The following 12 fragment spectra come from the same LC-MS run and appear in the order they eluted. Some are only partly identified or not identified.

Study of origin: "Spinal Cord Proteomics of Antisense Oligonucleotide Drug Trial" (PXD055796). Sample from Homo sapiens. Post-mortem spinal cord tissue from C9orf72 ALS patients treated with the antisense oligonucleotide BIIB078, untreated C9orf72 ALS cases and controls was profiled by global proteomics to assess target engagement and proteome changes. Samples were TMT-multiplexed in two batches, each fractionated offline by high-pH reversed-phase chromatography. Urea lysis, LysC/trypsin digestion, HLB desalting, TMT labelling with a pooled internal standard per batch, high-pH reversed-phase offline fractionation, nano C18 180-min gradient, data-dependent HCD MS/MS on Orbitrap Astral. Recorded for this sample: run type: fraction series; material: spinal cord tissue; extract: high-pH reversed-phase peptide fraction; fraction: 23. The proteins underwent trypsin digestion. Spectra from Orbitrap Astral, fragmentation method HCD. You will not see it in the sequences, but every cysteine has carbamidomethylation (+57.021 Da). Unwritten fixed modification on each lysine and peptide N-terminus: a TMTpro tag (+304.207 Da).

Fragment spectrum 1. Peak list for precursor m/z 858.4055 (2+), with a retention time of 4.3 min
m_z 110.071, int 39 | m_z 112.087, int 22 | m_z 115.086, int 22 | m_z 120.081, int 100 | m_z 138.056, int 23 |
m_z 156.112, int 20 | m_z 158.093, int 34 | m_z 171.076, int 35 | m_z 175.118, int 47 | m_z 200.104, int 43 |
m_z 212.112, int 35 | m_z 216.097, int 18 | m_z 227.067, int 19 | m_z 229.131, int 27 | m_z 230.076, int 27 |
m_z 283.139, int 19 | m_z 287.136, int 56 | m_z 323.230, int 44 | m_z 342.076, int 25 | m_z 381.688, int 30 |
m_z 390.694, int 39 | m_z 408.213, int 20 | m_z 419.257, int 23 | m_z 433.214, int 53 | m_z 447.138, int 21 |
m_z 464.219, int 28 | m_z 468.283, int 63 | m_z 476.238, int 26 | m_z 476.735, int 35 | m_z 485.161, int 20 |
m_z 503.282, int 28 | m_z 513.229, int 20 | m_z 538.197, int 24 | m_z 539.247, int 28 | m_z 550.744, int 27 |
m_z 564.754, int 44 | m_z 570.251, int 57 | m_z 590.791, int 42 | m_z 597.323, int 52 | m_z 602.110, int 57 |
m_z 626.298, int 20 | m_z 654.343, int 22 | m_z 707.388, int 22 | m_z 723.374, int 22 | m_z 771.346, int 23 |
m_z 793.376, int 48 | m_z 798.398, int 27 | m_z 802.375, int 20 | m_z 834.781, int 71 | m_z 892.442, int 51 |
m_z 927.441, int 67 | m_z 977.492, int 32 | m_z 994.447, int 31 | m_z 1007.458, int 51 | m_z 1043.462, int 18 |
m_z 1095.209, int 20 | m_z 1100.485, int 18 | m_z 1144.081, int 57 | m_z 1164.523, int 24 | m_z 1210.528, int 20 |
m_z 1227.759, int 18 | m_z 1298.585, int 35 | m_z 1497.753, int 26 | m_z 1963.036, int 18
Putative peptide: YEGSGEDGGAAAQSL - favoured
Neutral mass: 1714.796 Da
Peak assignments: b1 (468.283); b2 (597.323); b3 (654.343); b5 (798.398); b6 (927.441); b11 (1298.585)

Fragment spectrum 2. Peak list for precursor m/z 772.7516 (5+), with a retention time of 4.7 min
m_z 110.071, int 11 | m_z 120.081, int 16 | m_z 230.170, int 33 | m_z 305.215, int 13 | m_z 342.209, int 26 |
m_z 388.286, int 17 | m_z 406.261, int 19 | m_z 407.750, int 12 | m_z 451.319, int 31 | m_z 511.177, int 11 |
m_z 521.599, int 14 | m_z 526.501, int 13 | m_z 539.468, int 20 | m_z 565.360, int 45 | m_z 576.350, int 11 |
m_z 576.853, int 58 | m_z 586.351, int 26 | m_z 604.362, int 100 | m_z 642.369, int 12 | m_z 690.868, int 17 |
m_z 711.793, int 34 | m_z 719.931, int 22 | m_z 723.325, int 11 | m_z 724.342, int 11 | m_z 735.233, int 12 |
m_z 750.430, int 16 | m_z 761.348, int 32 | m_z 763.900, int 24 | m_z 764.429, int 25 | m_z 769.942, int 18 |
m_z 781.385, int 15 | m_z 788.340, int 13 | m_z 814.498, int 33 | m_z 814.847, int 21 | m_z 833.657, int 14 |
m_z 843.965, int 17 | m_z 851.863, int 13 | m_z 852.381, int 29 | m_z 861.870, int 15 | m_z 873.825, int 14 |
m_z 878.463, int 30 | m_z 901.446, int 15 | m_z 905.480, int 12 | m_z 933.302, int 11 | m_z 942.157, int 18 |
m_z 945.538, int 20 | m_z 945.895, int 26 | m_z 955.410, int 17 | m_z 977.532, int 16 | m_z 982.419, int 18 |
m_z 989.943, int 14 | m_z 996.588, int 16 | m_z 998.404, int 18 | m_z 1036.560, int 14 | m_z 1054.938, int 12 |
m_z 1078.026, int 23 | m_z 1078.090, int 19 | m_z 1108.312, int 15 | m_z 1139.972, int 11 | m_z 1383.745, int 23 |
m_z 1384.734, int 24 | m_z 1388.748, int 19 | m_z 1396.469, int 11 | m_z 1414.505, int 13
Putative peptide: TPTPLMANDSTETSEAGEEEEDHEGDSENK picked at isotope +2 - uncertain
Neutral mass: 3858.722 Da (M+2 peak)
Peak assignments: imm(H) (110.071); whole tag (305.215); b1 (406.261); y1 (451.319); internal EEDH (511.177); y2 (565.360); b3-H2O (586.351); b3 (604.362); y10-H2O^2 (723.325); y11-NH3^2 (788.340); b5 (814.498); b6 (945.538); y14-NH3^2 (945.895); y18-NH3^2 (1139.972)

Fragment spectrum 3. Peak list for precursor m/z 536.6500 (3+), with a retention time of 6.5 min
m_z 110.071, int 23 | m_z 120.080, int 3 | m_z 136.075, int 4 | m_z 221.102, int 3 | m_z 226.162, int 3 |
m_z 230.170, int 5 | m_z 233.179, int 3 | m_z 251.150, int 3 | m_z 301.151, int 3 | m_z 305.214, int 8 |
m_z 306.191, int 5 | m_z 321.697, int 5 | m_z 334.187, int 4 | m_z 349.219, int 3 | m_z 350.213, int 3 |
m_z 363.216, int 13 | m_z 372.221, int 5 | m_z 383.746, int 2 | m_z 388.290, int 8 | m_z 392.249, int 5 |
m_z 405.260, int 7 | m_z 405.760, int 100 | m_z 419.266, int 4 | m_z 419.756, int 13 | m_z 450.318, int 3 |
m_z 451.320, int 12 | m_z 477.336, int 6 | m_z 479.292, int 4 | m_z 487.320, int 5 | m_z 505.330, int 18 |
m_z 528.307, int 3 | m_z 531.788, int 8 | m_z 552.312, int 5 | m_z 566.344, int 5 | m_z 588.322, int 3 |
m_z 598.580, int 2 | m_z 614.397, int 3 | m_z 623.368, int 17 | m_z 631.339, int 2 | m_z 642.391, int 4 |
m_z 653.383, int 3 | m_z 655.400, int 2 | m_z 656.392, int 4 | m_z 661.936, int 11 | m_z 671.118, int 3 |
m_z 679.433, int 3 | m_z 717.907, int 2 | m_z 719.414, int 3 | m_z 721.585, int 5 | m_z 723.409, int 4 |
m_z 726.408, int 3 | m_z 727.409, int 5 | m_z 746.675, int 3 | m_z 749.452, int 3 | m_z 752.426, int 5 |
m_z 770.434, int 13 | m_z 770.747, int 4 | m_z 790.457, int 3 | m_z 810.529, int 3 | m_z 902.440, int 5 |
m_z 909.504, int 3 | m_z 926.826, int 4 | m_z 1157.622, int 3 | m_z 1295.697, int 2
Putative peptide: SLHT(-h2o)LFGDK - probable
Elemental formula: C62[13C]14H120N14[15N]4O19 | Neutral mass: 1606.928 Da | Order not shown by the fragments: none
Peak assignments: imm(H) (110.071); imm(F) (120.080); y1^2 (226.162); whole tag (305.214); b3^2 (321.697); internal LHT(-h2o) (334.187); b4^2 (363.216); b1 (392.249); b5^2 (419.756); y1 (451.320); a2 (477.336); b2-H2O (487.320); b2 (505.330); y7^2 (552.312); y2 (566.344); a3 (614.397); y3 (623.368); b3 (642.391); y4-H2O (752.426); y4 (770.434); b8 (1157.622)

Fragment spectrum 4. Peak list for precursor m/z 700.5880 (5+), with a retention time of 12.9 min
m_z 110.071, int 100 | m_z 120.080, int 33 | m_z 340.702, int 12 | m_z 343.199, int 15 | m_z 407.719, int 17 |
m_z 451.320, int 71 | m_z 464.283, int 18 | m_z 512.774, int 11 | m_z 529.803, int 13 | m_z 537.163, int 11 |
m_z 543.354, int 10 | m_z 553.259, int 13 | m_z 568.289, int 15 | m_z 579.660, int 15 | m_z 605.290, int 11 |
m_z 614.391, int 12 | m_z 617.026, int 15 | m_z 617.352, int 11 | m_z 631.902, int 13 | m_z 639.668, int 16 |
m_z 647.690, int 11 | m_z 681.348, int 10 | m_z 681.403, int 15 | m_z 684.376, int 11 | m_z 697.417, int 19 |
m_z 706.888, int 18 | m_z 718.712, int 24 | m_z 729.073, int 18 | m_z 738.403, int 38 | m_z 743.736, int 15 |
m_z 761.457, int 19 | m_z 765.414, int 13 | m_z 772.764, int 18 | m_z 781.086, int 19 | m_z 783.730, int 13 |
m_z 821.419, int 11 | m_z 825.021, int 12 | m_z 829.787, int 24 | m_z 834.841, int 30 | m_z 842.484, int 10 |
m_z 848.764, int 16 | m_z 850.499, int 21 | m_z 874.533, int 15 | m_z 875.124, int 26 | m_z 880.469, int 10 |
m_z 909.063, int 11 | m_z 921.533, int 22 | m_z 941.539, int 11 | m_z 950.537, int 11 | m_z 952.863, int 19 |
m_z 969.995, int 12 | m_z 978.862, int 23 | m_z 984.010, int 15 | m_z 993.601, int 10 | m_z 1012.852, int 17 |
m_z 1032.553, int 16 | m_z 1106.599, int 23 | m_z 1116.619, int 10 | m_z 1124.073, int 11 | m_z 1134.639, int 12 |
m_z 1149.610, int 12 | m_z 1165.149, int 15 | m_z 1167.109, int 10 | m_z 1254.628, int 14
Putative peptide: FVEIGAHKDELSFEQFHLFYK picked at isotope +2 - probable
Elemental formula: C148[13C]21H249N31[15N]6O42 | Neutral mass: 3497.904 Da (M+2 peak) | Order not shown by the fragments: F1-G5, K8-H17
Peak assignments: imm(H) (110.071); imm(F) (120.080); y1 (451.320); b7^2 (529.803); y2 (614.391); y3 (761.457); b5 (850.499); y4 (874.533); b17^3 (875.124); b6 (921.533)

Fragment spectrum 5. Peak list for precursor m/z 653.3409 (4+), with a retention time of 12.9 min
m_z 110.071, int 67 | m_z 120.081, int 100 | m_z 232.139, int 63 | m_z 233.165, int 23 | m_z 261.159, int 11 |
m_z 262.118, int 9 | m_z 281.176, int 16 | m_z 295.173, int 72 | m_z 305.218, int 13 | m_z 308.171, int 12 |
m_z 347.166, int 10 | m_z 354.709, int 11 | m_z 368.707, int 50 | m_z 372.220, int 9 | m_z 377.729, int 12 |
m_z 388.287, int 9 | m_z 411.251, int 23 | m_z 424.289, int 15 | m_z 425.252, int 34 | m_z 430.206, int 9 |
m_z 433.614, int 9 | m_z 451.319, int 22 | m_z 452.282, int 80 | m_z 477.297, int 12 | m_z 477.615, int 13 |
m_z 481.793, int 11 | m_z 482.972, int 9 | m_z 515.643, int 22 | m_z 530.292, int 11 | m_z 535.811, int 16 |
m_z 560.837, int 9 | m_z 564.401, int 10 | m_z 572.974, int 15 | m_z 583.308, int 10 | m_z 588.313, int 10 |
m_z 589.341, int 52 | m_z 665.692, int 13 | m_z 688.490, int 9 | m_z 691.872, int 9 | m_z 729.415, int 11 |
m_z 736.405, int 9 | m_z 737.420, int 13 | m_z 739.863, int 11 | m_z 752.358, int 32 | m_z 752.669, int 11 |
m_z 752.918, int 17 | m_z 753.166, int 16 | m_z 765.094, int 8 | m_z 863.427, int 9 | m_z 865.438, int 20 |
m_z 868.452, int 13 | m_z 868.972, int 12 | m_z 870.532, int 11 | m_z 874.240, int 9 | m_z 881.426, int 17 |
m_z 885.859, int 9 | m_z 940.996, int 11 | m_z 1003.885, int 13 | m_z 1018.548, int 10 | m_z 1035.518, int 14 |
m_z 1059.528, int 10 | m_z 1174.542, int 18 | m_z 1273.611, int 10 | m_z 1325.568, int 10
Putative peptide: FHFILFNNVDGHLYELDGR - secure
Elemental formula: C116[13C]7H177N29[15N]2O32 | Neutral mass: 2609.334 Da | Termini: one end was not made by the enzyme | Order not shown by the fragments: F6-N8, G11-H12, Y14-L16, G18-R19
Peak assignments: imm(H) (110.071); imm(F) (120.081); y2 (232.139); internal FI-CO (233.165); internal FI (261.159); internal FN (262.118); b2^2 (295.173); internal GHL (308.171); y3 (347.166); b3^2 (368.707); a1 (424.289); b4^2 (425.252); b1 (452.282); b5^2 (481.793); b2 (589.341); b3 (736.405); y6 (752.358); y7 (865.438); y15^2 (881.426); y9 (1059.528); y10 (1174.542); y11 (1273.611)

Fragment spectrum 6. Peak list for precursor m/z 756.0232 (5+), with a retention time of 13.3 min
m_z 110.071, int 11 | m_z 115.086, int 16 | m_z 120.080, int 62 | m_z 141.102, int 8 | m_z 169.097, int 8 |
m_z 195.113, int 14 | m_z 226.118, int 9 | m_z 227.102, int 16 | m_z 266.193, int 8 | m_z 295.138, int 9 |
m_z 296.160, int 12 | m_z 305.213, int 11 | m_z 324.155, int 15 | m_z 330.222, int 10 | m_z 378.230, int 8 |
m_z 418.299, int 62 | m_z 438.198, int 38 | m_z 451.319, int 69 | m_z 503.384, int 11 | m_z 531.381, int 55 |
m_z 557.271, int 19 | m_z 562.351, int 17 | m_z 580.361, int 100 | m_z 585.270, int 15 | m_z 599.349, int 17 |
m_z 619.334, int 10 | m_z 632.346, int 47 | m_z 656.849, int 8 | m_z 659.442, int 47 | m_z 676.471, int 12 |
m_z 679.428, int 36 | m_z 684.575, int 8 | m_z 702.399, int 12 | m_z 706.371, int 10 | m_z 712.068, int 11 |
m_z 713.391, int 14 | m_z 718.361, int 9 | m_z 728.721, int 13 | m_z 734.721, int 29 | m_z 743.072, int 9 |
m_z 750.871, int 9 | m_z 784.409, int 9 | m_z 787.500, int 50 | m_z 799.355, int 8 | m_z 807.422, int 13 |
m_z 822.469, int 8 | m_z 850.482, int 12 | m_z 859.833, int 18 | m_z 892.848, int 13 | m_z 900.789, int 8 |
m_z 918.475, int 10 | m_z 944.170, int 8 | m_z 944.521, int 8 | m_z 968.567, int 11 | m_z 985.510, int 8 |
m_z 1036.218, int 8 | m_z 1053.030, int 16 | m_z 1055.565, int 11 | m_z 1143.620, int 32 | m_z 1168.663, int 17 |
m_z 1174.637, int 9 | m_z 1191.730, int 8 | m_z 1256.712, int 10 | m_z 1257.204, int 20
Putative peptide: LIQQPQNASM(ox)FVNRPALGILPPENFVEK picked at isotope +1 - favoured or LIQQPQNASMFVNRP(ox)ALGILPPENFVEK picked at isotope +1 - outside chance
The site of the modification is ambiguous.
Neutral mass: 3775.080 Da (M+1 peak)
Peak assignments (first sequence): imm(F) (120.080); internal PA-CO (141.102); internal PA (169.097); internal PP (195.113); internal QP (226.118); internal PE (227.102); whole tag (305.213); internal PPE (324.155); b1 (418.299); internal PPEN (438.198); y1 (451.319); a2 (503.384); b2 (531.381); y2-H2O (562.351); y2 (580.361); internal PPENF (585.270); y8^2 (632.346); b3 (659.442); y3 (679.428); b4 (787.500); p^4 (944.521); b18^2 (1143.620); b20^2 (1256.712); b20^2+i (1257.204)

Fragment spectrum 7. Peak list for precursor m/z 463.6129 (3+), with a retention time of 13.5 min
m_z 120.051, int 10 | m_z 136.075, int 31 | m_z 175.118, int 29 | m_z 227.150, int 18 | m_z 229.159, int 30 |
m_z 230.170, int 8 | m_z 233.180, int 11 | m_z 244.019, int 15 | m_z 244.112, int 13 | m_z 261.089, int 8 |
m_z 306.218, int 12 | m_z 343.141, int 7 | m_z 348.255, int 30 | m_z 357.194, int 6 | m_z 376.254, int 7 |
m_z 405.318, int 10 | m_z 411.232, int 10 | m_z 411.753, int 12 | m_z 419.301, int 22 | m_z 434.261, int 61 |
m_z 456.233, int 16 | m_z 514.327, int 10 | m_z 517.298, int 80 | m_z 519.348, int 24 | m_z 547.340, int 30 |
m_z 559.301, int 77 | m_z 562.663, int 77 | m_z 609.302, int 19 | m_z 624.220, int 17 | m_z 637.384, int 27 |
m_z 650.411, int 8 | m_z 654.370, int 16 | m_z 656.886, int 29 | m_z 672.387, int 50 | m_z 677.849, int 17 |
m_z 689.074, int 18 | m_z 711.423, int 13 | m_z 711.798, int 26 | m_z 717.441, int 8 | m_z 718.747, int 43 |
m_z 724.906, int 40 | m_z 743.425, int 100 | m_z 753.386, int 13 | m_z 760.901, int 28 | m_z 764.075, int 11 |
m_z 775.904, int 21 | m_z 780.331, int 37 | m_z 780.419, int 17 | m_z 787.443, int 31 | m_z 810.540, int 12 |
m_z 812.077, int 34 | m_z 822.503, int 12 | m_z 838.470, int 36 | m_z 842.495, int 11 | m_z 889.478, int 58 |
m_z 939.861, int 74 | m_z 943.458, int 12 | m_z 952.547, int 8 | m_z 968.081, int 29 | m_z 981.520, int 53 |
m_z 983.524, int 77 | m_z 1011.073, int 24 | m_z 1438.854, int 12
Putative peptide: ELVALMS(-h2o)AIR - probable
Elemental formula: C56[13C]7H110N14[15N]2O16S | Neutral mass: 1387.817 Da | Order not shown by the fragments: M6-I9
Peak assignments: y1 (175.118); y4-NH3 (411.232); b1 (434.261); a2 (519.348); b2 (547.340); y5 (559.301); y6-H2O (654.370); y6 (672.387); b4 (717.441); y7 (743.425); y8 (842.495)

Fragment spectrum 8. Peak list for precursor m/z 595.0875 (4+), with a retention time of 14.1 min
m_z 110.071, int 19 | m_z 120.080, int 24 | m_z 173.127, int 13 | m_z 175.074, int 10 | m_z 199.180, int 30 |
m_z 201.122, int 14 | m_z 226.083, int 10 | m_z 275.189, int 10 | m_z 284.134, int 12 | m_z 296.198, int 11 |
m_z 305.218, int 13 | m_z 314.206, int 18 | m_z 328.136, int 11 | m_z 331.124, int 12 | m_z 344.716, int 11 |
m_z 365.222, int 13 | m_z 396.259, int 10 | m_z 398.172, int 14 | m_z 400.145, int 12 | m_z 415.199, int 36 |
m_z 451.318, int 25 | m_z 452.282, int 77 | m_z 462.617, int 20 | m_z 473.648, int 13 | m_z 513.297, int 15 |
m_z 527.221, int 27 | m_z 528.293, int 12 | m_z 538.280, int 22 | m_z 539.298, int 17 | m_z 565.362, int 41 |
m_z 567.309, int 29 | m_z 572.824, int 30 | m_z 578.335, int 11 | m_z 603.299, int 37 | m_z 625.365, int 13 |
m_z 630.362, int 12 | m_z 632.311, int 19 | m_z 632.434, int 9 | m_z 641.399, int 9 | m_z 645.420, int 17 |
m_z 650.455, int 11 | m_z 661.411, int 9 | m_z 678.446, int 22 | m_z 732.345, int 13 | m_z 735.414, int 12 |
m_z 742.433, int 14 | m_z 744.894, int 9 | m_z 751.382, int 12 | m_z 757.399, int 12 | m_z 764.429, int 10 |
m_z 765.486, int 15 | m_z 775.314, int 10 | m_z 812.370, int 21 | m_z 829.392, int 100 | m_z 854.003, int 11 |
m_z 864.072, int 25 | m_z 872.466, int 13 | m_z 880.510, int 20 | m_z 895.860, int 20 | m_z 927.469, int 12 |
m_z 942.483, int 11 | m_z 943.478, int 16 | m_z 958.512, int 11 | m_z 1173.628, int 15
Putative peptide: FLLSDQSLLLLPEYHQR picked at isotope +1 - secure
Elemental formula: C104[13C]7H175N25[15N]2O30 | Neutral mass: 2376.321 Da (M+1 peak) | Order not shown by the fragments: Q6-L9, Y14-R17
Peak assignments: imm(H) (110.071); imm(F) (120.080); internal LLS-H2O (296.198); internal LLS (314.206); internal SDQ (331.124); y6^2 (415.199); b1 (452.282); internal PEYH (527.221); y8^2 (528.293); b2 (565.362); y4 (603.299); a3 (650.455); b3 (678.446); y5 (732.345); b4 (765.486); y6-NH3 (812.370); y6 (829.392); b5 (880.510); y7 (942.483); y7+i (943.478)

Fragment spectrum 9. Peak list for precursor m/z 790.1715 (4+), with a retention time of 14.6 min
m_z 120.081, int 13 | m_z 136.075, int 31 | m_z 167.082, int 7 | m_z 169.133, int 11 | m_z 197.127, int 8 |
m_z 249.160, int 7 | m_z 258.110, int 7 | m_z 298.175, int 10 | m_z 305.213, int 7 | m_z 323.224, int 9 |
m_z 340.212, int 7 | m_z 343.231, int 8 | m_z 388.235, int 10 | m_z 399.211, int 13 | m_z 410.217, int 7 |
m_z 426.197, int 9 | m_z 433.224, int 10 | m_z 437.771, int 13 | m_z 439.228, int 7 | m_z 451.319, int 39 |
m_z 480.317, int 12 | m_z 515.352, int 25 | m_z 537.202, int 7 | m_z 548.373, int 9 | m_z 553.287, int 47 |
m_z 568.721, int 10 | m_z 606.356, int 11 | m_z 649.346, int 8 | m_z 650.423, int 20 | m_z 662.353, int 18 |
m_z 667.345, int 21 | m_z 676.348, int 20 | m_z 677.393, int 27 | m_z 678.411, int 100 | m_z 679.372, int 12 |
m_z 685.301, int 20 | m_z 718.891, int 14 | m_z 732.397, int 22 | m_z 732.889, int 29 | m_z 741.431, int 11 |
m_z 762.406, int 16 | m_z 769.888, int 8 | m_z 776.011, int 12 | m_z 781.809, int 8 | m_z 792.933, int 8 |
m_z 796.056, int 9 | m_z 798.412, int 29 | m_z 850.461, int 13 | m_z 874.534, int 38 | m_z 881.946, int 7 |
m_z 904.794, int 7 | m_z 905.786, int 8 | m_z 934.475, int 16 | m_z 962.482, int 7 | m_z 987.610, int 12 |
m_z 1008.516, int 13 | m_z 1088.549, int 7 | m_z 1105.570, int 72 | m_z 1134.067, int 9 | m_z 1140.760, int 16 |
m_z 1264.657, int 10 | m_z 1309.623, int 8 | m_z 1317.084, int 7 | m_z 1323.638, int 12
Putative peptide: PLYPVIYDSNGVVLSMPPIINGDHSR - probable
Elemental formula: C137[13C]7H226N34[15N]2O41S | Neutral mass: 3156.657 Da | Order not shown by the fragments: P1-L2, P4-V5, Y7-L14, S15-M16, P18-I20, N21-D23, H24-R26
Peak assignments: imm(Y) (136.075); internal PV-CO (169.133); internal PV (197.127); whole tag (305.213); y3 (399.211); b2 (515.352); y10^2 (553.287); a3 (650.423); b3 (678.411); y6 (685.301); b5 (874.534); b6 (987.610); y9 (1008.516); y10-NH3 (1088.549); y10 (1105.570); y21-NH3^2 (1134.067); y12 (1323.638)

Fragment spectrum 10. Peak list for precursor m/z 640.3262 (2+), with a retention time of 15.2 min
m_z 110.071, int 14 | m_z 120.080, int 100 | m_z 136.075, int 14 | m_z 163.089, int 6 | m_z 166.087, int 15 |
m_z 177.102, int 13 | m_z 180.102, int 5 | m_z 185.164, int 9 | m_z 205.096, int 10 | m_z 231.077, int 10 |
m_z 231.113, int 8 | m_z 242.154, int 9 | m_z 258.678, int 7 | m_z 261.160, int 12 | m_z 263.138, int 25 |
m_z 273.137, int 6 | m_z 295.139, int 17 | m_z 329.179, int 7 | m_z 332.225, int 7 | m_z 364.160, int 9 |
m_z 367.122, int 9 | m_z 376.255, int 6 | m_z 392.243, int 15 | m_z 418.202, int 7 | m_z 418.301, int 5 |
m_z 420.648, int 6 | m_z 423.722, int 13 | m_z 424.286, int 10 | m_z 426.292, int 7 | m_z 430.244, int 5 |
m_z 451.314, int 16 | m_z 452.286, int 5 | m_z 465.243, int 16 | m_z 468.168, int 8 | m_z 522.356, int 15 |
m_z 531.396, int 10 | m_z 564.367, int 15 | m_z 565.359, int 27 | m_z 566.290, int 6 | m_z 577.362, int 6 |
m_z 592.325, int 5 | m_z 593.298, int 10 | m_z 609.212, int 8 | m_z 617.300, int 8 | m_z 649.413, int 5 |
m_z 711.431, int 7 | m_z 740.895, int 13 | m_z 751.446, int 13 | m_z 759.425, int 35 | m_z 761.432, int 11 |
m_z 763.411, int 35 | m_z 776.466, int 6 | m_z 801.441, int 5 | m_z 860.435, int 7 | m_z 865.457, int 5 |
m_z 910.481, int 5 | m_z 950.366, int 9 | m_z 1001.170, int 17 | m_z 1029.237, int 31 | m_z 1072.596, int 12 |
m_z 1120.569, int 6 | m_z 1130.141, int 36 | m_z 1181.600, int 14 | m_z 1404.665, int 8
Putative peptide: CQLGFFGF - favoured
Neutral mass: 1278.638 Da
Peak assignments: imm(F) (120.080); y1 (166.087); y2-H2O (205.096); b1 (465.243); b2 (593.298); b4 (763.411); b5 (910.481)

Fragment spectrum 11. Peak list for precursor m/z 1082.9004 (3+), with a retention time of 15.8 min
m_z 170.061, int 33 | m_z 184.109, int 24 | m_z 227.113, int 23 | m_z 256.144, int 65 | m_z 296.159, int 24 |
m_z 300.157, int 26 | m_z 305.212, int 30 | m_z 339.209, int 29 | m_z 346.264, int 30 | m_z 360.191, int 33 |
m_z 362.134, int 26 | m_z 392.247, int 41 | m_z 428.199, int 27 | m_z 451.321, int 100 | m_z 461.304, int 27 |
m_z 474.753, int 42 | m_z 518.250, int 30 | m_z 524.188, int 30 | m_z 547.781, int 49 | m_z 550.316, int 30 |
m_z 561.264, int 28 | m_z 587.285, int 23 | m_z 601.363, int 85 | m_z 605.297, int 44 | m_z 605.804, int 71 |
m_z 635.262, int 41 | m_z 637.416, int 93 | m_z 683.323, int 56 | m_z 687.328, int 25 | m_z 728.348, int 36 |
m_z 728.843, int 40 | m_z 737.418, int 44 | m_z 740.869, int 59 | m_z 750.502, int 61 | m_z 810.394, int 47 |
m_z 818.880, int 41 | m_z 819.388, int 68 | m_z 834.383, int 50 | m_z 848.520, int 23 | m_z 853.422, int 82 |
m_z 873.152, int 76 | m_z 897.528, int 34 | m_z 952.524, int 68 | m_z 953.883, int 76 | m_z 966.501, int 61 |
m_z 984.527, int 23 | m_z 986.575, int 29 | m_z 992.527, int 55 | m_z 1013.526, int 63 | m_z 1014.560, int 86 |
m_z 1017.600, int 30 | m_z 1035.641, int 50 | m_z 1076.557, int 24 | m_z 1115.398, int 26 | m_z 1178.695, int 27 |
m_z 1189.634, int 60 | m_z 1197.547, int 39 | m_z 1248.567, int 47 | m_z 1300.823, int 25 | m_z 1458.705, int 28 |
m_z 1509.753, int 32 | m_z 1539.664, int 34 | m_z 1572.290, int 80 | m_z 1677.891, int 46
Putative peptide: SSASTDLQDYTYYFVPAPWLSVK - probable
Elemental formula: C140[13C]14H226N28[15N]4O44 | Neutral mass: 3245.679 Da | Termini: one end was not made by the enzyme | Order not shown by the fragments: S2-A3, S4-D6, Q8-V15, P16-W19, S21-V22
Peak assignments: whole tag (305.212); b1 (392.247); y1 (451.321); b3 (550.316); y8^2 (601.363); y3 (637.416); y4 (750.502); b6 (853.422); b7 (966.501); b8-H2O (1076.557)

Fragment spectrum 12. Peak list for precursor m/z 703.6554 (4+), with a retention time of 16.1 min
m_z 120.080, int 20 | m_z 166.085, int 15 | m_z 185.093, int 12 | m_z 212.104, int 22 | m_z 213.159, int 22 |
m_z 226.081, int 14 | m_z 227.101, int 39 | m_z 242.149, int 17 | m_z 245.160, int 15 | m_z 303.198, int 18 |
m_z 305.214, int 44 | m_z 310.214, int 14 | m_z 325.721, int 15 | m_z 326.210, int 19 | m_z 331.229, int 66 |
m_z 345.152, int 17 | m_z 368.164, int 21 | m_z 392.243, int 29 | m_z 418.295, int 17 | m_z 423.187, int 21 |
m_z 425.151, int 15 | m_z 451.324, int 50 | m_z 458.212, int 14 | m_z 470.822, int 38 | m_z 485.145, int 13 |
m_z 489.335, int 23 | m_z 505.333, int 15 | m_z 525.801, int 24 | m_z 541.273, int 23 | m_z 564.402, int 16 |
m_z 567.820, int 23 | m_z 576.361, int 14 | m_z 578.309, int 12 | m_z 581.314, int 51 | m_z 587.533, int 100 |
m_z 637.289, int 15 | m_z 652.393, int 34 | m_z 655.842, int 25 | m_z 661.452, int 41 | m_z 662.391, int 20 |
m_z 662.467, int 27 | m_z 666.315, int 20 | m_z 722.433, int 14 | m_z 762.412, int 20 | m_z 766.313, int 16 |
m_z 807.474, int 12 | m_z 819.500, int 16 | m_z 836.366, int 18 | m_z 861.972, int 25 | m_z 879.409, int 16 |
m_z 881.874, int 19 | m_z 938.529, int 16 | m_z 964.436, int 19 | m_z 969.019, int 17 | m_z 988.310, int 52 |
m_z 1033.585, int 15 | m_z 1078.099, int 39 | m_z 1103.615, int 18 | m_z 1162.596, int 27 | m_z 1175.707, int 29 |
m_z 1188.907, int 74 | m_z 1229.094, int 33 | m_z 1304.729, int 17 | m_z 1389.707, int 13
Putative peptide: VTFN(deam)GLNQMIVIELGTNPLK picked at isotope +1 - outside chance or VTFNGLN(deam)QMIVIELGTNPLK picked at isotope +1 - outside chance
Neutral mass: 2810.592 Da (M+1 peak)
Peak assignments (first sequence): imm(F) (120.080); whole tag (305.214); y3^2 (331.229); y1 (451.324); b2 (505.333); y2 (564.402); b3 (652.393); y3 (661.452); y12-H2O^2 (807.474); b8-NH3 (1162.596); y8 (1175.707)